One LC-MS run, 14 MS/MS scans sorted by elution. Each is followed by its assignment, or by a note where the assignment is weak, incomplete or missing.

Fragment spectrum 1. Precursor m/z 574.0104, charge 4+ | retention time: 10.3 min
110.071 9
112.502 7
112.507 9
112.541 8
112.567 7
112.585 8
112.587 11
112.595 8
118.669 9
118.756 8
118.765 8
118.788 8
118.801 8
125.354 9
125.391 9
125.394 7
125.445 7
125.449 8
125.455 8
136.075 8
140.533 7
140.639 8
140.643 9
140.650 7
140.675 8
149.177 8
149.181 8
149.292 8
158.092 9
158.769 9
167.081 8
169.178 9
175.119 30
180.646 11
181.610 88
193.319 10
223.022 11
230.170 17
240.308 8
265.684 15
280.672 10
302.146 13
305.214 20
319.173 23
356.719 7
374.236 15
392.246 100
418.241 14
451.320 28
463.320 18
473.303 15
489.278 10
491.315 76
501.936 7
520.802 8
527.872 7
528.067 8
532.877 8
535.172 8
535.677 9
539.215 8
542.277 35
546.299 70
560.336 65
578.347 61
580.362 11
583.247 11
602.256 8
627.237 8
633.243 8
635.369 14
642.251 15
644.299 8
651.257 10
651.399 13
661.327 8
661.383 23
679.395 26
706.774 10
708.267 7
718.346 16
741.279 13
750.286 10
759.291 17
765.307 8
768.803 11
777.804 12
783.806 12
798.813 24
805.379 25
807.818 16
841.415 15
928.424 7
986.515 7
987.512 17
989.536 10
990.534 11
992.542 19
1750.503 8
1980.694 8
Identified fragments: 175.119 is y(1); 319.173 is y(3); 418.241 is y(4); 489.278 is y(5); 546.299 is y(6); 661.327 is y(7); 718.346 is y(8); 805.379 is y(9); 651.257 is y(14)^2; 759.291 is y(16)^2; 807.818 is y(17)^2; 392.246 is b(1); 491.315 is b(2); 578.347 is b(3); 679.395 is b(4); 158.092 is y(1)-17; 302.146 is y(3)-17; 644.299 is y(7)-17; 642.251 is y(14)-18^2; 706.774 is y(15)-18^2; 750.286 is y(16)-18^2; 798.813 is y(17)-18^2; 473.303 is b(2)-18; 560.336 is b(3)-18; 661.383 is b(4)-18; 463.320 is a(2); 651.399 is a(4); 305.214 is cleaved tag
First choice: [+304.2071]-SVSTPSEAGSQDSGDGAVGSR + a calcium ion in place of two protons (+37.947 Da) (site open) (strong, 90%)

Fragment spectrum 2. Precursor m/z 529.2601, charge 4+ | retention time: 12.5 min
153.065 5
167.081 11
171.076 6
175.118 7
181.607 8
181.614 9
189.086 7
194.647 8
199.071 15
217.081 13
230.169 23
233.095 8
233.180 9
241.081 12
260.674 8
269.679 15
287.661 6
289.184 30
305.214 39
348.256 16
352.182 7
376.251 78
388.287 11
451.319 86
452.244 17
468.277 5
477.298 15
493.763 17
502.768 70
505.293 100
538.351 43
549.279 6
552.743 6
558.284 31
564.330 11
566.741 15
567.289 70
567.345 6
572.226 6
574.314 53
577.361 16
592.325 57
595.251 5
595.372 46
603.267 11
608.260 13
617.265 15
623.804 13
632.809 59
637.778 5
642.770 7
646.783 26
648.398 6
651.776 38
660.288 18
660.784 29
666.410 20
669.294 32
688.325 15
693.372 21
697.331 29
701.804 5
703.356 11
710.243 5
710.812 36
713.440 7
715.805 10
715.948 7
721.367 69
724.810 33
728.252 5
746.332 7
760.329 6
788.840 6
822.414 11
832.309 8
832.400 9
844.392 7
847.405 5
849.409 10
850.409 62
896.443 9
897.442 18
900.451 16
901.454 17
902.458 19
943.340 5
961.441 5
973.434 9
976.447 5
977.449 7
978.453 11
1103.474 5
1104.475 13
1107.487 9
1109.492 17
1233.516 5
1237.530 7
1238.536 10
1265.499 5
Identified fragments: 451.319 is y(1); 538.351 is y(2); 269.679 is y(2)^2; 595.372 is y(3); 666.410 is y(4); 567.289 is y(8)^2; 632.809 is y(9)^2; 697.331 is y(10)^2; 376.251 is b(1); 505.293 is b(2); 592.325 is b(3); 721.367 is b(4); 850.409 is b(5); 1233.516 is b(8); 260.674 is y(2)-18^2; 577.361 is y(3)-18; 289.184 is y(3)-18^2; 648.398 is y(4)-18; 558.284 is y(8)-18^2; 623.804 is y(9)-18^2; 688.325 is y(10)-18^2; 574.314 is b(3)-18; 703.356 is b(4)-18; 832.400 is b(5)-18; 348.256 is a(1); 477.298 is a(2); 564.330 is a(3); 693.372 is a(4); 822.414 is a(5); 171.076 is internal TS-18; 189.086 is internal TS; 199.071 is internal ES-18; 217.081 is internal ES; 305.214 is cleaved tag
First choice: [+304.2071]-AESEEMETSQAGSK[+304.2071] with a sodium ion in place of a proton (+21.982 Da); the site is not settled (strong, 90%)

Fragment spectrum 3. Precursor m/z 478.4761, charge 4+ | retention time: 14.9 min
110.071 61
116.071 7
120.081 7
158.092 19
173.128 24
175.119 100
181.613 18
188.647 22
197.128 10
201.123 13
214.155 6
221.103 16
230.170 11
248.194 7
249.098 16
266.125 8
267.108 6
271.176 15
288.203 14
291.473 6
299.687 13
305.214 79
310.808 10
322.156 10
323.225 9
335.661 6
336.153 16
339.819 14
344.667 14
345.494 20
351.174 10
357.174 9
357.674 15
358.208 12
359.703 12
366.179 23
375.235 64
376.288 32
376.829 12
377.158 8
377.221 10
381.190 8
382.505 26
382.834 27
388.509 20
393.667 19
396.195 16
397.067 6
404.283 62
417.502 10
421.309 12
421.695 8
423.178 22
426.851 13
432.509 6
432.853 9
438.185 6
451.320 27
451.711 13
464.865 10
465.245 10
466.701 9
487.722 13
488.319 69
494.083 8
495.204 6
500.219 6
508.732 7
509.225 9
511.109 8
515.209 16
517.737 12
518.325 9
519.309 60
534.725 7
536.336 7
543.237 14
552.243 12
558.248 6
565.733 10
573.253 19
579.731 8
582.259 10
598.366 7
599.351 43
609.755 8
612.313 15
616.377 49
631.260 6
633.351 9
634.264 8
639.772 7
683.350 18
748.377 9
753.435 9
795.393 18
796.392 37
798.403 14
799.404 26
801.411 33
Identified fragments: 175.119 is y(1); 288.203 is y(2); 375.235 is y(3); 488.319 is y(4); 616.377 is y(5); 753.435 is y(6); 377.221 is y(6)^2; 517.737 is y(8)^2; 345.494 is y(8)^3; 582.259 is y(9)^2; 388.509 is y(9)^3; 639.772 is y(10)^2; 426.851 is y(10)^3; 464.865 is y(11)^3; 404.283 is b(1); 519.309 is b(2); 633.351 is b(3); 748.377 is b(4); 158.092 is y(1)-17; 271.176 is y(2)-17; 358.208 is y(3)-17; 598.366 is y(5)-18; 599.351 is y(5)-17; 299.687 is y(5)-18^2; 451.711 is y(7)-18^2; 508.732 is y(8)-18^2; 509.225 is y(8)-17^2; 573.253 is y(9)-18^2; 631.260 is y(10)-17^2; 376.288 is a(1); 173.128 is internal LS-28; 201.123 is internal LS; 266.125 is internal HQ; 110.071 is H immonium; 305.214 is cleaved tag
First choice: [+304.2071]-VDNDENEHQLSLR with a calcium ion in place of two protons (+37.947 Da) (unlocalised) (strong, 90%)

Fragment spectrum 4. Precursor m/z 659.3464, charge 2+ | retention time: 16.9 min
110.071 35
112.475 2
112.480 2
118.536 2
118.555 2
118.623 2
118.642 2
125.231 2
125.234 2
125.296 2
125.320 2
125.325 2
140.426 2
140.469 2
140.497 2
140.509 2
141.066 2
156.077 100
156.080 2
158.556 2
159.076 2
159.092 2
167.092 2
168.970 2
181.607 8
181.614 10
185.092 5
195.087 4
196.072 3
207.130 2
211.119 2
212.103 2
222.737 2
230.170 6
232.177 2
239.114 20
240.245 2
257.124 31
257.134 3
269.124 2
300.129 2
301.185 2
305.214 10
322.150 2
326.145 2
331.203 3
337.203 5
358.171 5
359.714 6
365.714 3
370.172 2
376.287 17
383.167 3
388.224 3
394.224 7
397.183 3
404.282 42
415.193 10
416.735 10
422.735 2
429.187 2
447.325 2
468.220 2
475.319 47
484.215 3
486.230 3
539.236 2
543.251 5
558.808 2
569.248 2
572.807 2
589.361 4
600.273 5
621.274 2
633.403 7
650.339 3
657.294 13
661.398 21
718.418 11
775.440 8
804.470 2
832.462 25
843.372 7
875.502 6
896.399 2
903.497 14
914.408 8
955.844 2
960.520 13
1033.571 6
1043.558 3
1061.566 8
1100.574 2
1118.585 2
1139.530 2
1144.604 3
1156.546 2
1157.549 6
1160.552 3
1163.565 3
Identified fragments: 358.171 is y(5); 415.193 is y(6); 486.230 is y(7); 543.251 is y(8); 600.273 is y(9); 657.294 is y(10); 661.398 is b(3); 718.418 is b(4); 775.440 is b(5); 832.462 is b(6); 416.735 is b(6)^2; 903.497 is b(7); 960.520 is b(8); 633.403 is a(3); 804.470 is a(6); 875.502 is a(7); 650.339 is precursor-18^2; 212.103 is internal GGP; 269.124 is internal GGPG; 305.214 is cleaved tag
First choice: [+304.2071]-AERGGGAGGPGGA (very weak, 35%); alternatively [+304.2071]-AERGGAGGGPGGA (very weak, 10%); alternatively other (weak, 55%)

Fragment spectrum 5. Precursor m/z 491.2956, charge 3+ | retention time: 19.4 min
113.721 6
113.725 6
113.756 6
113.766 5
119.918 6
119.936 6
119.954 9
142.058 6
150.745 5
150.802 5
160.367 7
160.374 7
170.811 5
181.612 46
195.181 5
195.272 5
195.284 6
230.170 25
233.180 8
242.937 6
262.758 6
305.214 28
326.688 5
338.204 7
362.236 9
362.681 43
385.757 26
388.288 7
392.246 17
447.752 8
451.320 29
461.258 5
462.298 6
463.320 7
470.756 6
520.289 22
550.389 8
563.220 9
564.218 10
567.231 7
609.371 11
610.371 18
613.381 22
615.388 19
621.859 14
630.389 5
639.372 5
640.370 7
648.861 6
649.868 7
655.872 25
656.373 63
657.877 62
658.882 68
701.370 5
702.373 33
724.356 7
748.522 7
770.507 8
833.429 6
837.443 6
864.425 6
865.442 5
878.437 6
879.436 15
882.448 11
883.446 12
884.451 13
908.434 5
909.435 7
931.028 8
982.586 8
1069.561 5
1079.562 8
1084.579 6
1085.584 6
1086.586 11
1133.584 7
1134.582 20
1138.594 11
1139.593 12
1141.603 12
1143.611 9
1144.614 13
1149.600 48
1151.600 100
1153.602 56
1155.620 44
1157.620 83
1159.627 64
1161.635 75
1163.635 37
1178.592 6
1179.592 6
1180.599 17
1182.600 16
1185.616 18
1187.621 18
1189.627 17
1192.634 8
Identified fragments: 451.320 is y(1); 550.389 is y(2); 748.522 is y(4); 982.586 is y(6); 362.236 is b(1); 724.356 is b(4); 462.298 is a(2); 305.214 is cleaved tag
First choice: [+304.2071]-GQPDVVVK[+304.2071] and a sodium ion in place of a proton (+21.982 Da), position not fixed by the fragments (weak, 40%); alternatively other (weak, 60%)

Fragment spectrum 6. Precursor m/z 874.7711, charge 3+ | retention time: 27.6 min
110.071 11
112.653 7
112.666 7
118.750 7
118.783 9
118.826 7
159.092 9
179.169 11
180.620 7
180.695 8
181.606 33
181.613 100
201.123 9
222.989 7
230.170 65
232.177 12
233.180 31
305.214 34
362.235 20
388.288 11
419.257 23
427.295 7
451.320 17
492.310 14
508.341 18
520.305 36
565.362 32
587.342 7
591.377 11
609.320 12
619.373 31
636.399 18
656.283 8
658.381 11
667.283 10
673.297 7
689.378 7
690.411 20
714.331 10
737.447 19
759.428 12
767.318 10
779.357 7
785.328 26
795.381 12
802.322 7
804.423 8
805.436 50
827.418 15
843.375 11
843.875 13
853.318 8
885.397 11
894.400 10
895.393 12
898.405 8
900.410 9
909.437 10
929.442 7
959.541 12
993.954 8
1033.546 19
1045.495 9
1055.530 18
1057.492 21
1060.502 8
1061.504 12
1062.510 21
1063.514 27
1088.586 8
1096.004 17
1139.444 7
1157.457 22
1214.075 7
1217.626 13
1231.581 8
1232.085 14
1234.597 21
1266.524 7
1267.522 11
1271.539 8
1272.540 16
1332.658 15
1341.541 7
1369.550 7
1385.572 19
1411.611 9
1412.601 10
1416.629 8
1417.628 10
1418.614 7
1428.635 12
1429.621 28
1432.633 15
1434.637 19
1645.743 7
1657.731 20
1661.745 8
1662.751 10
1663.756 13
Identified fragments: no ion series assigned
First choice: unidentified

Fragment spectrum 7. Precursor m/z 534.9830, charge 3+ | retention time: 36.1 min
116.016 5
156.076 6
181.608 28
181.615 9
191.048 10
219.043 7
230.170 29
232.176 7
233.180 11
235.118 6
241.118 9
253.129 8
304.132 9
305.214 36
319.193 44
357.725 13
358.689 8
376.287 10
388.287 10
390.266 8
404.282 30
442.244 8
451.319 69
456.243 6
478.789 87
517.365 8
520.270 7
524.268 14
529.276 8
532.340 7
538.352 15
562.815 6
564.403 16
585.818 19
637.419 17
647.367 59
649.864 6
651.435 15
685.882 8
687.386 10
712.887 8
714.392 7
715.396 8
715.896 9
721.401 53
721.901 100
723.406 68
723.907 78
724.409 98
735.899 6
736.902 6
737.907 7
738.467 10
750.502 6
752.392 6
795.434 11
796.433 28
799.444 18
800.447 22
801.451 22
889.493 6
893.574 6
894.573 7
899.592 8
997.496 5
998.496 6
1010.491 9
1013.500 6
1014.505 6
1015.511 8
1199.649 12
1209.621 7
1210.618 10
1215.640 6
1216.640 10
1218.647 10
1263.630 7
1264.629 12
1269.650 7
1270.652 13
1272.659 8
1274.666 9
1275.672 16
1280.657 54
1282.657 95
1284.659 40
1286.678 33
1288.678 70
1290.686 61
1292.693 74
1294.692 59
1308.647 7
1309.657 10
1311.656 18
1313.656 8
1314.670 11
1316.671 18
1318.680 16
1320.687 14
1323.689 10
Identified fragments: no ion series assigned
First choice: unassigned

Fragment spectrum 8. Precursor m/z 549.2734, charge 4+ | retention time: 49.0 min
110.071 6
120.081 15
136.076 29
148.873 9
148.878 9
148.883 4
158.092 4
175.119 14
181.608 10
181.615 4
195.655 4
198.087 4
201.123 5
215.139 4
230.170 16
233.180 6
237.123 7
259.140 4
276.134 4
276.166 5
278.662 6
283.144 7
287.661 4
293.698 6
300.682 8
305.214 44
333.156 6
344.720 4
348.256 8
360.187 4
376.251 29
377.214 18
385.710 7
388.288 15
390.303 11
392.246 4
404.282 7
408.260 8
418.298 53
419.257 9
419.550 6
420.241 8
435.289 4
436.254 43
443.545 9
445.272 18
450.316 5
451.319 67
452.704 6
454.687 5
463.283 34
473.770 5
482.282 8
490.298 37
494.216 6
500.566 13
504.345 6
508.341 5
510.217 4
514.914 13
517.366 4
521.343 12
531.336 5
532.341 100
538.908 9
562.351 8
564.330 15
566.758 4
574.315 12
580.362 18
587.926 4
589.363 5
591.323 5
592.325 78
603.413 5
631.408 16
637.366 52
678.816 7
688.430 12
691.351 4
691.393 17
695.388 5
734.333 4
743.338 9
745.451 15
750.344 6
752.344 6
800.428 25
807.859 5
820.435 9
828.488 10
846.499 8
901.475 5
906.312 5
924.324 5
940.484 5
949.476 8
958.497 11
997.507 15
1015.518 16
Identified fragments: 451.319 is y(1); 580.362 is y(2); 695.388 is y(3); 510.217 is y(6)^2; 566.758 is y(7)^2; 752.344 is y(10)^2; 376.251 is b(1); 463.283 is b(2); 592.325 is b(3); 691.393 is b(4); 820.435 is b(5); 949.476 is b(6); 562.351 is y(2)-18; 678.816 is y(9)-18^2; 743.338 is y(10)-18^2; 445.272 is b(2)-18; 574.315 is b(3)-18; 348.256 is a(1); 435.289 is a(2); 564.330 is a(3); 305.214 is cleaved tag
First choice: [+304.2071]-ASEVEEILDGNDEK[+304.2071], carrying a calcium ion in place of two protons (+37.947 Da) at an undetermined site (strong, 90%)

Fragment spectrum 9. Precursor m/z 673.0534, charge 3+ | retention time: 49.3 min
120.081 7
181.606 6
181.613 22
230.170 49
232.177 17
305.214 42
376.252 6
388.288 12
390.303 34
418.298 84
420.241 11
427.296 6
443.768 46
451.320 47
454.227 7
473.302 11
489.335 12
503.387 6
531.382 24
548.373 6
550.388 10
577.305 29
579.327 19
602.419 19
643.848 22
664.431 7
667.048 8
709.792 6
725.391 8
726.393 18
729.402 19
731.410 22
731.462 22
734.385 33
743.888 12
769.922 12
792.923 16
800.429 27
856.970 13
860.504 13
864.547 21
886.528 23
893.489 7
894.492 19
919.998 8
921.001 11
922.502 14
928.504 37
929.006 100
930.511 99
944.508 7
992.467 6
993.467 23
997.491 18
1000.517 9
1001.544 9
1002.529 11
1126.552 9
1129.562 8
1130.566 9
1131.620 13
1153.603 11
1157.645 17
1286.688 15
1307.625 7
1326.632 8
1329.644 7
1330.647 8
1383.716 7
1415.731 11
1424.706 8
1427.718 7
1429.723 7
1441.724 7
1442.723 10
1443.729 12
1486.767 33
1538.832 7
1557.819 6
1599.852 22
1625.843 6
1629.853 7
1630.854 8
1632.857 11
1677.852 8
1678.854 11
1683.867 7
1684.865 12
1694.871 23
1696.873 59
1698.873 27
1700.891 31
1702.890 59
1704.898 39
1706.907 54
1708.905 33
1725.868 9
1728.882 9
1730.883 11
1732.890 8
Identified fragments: 451.320 is y(1); 550.388 is y(2); 664.431 is y(3); 864.547 is y(5); 1157.645 is y(8); 579.327 is y(8)^2; 1286.688 is y(9); 643.848 is y(9)^2; 1415.731 is y(10); 1486.767 is y(11); 743.888 is y(11)^2; 1599.852 is y(12); 800.429 is y(12)^2; 418.298 is b(1); 531.382 is b(2); 602.419 is b(3); 731.462 is b(4); 860.504 is b(5); 1153.603 is b(8); 390.303 is a(1); 503.387 is a(2); 667.048 is precursor-18^3; 305.214 is cleaved tag
First choice: [+304.2071]-LIAEEGVDSLNVK[+304.2071] plus a sodium ion in place of a proton (+21.982 Da), site not determined (strong, 90%)

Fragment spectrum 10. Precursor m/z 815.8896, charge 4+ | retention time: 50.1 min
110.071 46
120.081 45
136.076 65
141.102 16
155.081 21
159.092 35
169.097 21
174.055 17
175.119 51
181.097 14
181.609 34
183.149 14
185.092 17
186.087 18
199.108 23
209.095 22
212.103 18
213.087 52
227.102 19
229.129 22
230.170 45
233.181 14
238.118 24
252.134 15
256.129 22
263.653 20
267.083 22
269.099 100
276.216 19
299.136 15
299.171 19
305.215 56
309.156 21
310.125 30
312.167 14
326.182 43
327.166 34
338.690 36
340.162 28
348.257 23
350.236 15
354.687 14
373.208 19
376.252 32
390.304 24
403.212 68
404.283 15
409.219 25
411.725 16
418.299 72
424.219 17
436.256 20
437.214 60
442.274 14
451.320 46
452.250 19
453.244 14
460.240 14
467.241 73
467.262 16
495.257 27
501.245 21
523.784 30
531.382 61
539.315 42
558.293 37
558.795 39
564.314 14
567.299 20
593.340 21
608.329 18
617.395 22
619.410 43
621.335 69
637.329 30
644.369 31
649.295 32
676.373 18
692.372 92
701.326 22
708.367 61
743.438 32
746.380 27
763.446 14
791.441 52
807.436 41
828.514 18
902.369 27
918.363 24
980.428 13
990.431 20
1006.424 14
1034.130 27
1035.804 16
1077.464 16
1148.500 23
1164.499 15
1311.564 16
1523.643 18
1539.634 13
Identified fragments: 175.119 is y(1); 501.245 is y(3); 701.326 is y(5); 990.431 is y(7); 1148.500 is y(9); 1311.564 is y(10); 1523.643 is y(12); 980.428 is y(17)^2; 452.250 is b(1); 637.329 is b(3); 708.367 is b(4); 807.436 is b(5); 902.369 is y(6)-17; 644.369 is b(4)-64; 743.438 is b(5)-64; 136.076 is Y immonium; 159.092 is W immonium; 305.215 is cleaved tag
First choice: [+304.2071]-M[+15.9949]GQAVPAPTGAPPGGQPDYSAAW[+31.9898]AEYYR (weak, 40%); alternatively other (weak, 60%)

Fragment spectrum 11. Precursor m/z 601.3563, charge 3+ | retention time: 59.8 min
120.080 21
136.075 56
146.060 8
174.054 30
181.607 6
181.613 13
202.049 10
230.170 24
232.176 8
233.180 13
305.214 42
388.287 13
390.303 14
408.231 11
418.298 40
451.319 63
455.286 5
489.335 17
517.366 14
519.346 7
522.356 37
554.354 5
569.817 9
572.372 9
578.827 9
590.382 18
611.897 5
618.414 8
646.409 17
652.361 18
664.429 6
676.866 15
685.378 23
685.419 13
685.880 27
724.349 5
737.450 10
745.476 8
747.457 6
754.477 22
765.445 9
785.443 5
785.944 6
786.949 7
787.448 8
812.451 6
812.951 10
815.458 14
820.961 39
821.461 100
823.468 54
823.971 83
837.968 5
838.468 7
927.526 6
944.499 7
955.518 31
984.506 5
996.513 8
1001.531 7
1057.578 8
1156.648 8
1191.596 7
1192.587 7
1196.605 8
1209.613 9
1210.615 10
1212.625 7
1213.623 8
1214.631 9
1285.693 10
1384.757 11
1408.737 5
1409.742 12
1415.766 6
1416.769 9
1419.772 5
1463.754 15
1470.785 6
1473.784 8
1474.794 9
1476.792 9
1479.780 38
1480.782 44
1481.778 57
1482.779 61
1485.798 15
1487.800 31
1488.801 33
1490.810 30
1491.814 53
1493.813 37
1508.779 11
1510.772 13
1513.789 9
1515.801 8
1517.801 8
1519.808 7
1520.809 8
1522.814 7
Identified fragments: 451.319 is y(1); 664.429 is y(3); 815.458 is y(4); 408.231 is y(4)^2; 944.499 is y(5); 1057.578 is y(6); 1156.648 is y(7); 578.827 is y(7)^2; 1285.693 is y(8); 1384.757 is y(9); 418.298 is b(1); 517.366 is b(2); 646.409 is b(3); 745.476 is b(4); 390.303 is a(1); 618.414 is a(3); 305.214 is cleaved tag
First choice: [+304.2071]-LVEVIEEVNK[+304.2071], carrying a sodium ion in place of a proton (+21.982 Da) at an undetermined site (weak, 40%); alternatively other (weak, 60%)

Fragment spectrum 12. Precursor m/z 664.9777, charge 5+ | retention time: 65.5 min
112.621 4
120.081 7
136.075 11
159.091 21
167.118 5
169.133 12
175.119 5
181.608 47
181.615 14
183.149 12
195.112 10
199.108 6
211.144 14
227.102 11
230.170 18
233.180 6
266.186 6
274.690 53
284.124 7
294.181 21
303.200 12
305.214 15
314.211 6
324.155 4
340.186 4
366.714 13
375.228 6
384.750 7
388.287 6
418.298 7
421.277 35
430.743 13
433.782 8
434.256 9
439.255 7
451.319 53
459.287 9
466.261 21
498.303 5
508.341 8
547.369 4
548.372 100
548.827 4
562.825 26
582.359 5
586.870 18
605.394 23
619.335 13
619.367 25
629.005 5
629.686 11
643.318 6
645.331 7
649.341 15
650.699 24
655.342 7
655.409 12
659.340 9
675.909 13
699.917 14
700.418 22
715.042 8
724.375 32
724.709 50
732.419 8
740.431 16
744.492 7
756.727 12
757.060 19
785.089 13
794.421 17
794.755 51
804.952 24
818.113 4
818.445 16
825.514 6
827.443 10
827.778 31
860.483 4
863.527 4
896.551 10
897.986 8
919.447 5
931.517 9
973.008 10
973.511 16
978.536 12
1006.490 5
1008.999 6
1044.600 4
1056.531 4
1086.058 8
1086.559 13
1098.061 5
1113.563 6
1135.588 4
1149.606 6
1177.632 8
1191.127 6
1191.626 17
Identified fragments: 451.319 is y(1); 548.372 is y(2); 274.690 is y(2)^2; 744.492 is y(4); 421.277 is y(5)^2; 699.917 is y(10)^2; 434.256 is b(1); 433.782 is b(2)^2; 498.303 is b(3)^2; 562.825 is b(4)^2; 619.367 is b(5)^2; 675.909 is b(6)^2; 740.431 is b(7)^2; 804.952 is b(8)^2; 897.986 is b(9)^2; 1086.058 is b(12)^2; 1191.127 is b(14)^2; 294.181 is internal VPP; 655.342 is internal PE[+21.9819]PLVP; 159.091 is W immonium; 305.214 is cleaved tag; 700.418 is y(10)^2 M+1; 1086.559 is b(12)^2 M+1
First choice: [+304.2071]-EK[+304.2071]EELIEEWQPEPLVPPVPK[+304.2071] and a sodium ion in place of a proton (+21.982 Da), position not fixed by the fragments (strong, 90%)

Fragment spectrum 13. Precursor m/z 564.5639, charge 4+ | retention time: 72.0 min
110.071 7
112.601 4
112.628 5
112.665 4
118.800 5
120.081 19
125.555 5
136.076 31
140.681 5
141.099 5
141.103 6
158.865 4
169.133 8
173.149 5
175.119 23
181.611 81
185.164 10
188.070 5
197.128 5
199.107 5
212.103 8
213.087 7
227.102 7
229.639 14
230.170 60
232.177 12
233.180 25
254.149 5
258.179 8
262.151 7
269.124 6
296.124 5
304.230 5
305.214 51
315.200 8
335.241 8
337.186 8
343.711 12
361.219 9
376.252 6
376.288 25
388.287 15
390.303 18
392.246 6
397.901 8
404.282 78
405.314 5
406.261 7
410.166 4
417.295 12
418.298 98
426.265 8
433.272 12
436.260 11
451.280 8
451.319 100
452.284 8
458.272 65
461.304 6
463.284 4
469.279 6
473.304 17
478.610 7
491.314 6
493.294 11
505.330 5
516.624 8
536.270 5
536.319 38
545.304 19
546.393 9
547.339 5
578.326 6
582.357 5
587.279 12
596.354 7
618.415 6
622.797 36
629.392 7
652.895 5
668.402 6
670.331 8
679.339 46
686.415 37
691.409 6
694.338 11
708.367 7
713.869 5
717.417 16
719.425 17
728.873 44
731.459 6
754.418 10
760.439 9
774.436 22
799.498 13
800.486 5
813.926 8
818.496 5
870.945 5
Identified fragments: 175.119 is y(1); 262.151 is y(2); 361.219 is y(3); 458.272 is y(4); 229.639 is y(4)^2; 545.304 is y(5); 708.367 is y(6); 587.279 is y(10)^2; 622.797 is y(11)^2; 679.339 is y(12)^2; 728.873 is y(13)^2; 813.926 is y(15)^2; 870.945 is y(16)^2; 418.298 is b(1); 629.392 is b(3); 686.415 is b(4); 799.498 is b(5); 670.331 is y(12)-18^2; 668.402 is b(4)-18; 390.303 is a(1); 269.124 is internal PNG; 136.076 is Y immonium; 305.214 is cleaved tag
First choice: [+304.2071]-LPNGLVIASLENYSPVSR with a sodium ion in place of a proton (+21.982 Da); the site is not settled (strong, 90%)

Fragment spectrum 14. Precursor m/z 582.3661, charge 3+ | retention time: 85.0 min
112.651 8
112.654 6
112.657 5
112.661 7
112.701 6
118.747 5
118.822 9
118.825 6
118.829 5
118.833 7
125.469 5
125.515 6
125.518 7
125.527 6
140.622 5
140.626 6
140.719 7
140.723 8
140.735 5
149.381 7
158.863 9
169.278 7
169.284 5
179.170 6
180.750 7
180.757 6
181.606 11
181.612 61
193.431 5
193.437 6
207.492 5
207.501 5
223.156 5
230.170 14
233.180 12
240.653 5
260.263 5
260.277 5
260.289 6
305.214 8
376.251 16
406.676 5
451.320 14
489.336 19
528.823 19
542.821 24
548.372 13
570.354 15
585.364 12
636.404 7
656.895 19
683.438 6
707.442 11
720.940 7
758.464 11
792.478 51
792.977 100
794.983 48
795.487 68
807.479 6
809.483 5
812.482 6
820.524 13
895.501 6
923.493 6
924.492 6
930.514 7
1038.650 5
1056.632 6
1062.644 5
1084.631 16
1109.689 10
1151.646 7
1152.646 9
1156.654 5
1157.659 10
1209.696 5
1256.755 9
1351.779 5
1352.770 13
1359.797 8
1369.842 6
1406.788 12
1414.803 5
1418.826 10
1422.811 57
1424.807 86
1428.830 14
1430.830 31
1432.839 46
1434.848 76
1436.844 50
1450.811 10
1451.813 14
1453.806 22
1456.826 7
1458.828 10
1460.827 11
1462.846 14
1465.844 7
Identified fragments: 451.320 is y(1); 548.372 is y(2); 812.482 is y(4); 1038.650 is y(6); 1109.689 is y(7); 1256.755 is y(8); 1369.842 is y(9); 376.251 is b(1); 489.336 is b(2); 636.404 is b(3); 707.442 is b(4); 820.524 is b(5); 1084.631 is b(7); 305.214 is cleaved tag
First choice: [+304.2071]-ALFALLEIPK[+304.2071] with a sodium ion in place of a proton (+21.982 Da) (unlocalised) (weak, 40%); alternatively other (weak, 60%)

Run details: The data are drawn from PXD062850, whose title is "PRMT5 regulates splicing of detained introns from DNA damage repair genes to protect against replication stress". The sample is from Homo sapiens. Sample details: material: Merkel cell carcinoma cells. Protease: trypsin. Mass spectrometer: Orbitrap Eclipse. Fragmentation method: HCD.